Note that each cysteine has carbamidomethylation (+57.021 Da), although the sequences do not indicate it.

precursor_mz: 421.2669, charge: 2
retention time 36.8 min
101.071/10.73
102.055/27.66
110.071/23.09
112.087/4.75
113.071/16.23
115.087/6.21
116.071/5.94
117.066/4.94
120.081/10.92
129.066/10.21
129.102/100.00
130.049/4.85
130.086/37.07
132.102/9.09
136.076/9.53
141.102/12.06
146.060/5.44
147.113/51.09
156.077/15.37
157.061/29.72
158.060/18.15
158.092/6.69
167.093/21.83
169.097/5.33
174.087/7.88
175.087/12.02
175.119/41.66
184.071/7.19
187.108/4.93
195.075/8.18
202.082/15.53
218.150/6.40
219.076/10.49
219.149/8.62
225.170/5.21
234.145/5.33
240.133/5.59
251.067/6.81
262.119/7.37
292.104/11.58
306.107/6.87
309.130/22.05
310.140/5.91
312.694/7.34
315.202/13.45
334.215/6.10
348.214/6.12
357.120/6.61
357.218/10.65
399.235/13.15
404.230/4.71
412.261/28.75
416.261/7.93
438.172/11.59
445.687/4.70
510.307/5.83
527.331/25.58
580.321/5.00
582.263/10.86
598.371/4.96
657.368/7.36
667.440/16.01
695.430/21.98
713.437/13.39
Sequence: RLEKPAK (prob. 0.90)
Mods: none; Backbone bonds with an ion: 4 of 6; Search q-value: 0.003; Protein: Glyceraldehyde-3-phosphate dehydrogenase (GAPDH, P04406); Neutral mass: 840.519 Da; Residues the ladder does not order: R1-E3
Assignments:
mz,ion
147.113,y1
218.150,y2
315.202,y3
399.235,b3
527.331,b4
312.694,b5^2
348.214,b6^2
129.102,y1-H2O
130.086,y1-NH3
510.307,b4-NH3
412.261,p-H2O^2
102.055,Imm-E
112.087,Imm-R-NH3

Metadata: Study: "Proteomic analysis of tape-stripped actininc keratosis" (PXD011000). The sample is from Homo sapiens. Cleaved with trypsin. Fragmentation by HCD; spectra measured on Q Exactive.